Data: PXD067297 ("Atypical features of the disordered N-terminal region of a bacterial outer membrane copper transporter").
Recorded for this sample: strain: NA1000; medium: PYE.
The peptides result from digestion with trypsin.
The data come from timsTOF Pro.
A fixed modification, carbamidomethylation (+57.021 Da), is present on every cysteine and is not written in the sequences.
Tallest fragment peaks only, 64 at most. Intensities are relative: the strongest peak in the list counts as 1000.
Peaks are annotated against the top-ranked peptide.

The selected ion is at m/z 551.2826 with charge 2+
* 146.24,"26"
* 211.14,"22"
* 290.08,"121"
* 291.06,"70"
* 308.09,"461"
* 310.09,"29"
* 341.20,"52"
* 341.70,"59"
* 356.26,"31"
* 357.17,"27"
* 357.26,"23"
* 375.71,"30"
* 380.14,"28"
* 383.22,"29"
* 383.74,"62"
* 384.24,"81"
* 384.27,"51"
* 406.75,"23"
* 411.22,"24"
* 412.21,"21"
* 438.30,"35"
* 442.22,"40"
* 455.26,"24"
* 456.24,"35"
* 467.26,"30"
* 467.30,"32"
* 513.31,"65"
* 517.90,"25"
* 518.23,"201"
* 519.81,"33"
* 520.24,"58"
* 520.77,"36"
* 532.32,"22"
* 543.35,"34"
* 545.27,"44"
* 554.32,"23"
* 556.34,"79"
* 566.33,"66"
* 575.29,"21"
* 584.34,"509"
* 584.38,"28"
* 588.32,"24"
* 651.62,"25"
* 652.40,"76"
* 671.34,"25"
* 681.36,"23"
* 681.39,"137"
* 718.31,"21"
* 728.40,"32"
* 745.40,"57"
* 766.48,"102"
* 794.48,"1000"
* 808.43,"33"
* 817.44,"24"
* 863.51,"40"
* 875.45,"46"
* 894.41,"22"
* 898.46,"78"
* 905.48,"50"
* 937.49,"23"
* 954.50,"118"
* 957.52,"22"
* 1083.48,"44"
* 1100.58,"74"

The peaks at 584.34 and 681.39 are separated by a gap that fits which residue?
Gap: 97.05 | Match: proline (P) | Residue mass: 97.05

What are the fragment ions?
* 308.09 = y2 +CE
* 518.23 = y4 +PI
* 718.31 = y6 +EA
* 384.27 = b4
* 513.31 = b5 +E
* 584.34 = b6 +A
* 681.39 = b7 +P
* 341.20 = b7^2+
* 794.48 = b8 +I
* 954.50 = b9 +C
* 290.08 = y2-18
* 211.14 = b2-17
* 566.33 = b6-18
* 937.49 = b9-17
* 356.26 = a4
* 556.34 = a6
* 766.48 = a8
* 411.22 = int. EAPI

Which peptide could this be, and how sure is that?
KVGVEAPICE
Probability: 0.99
Lower-ranked matches: -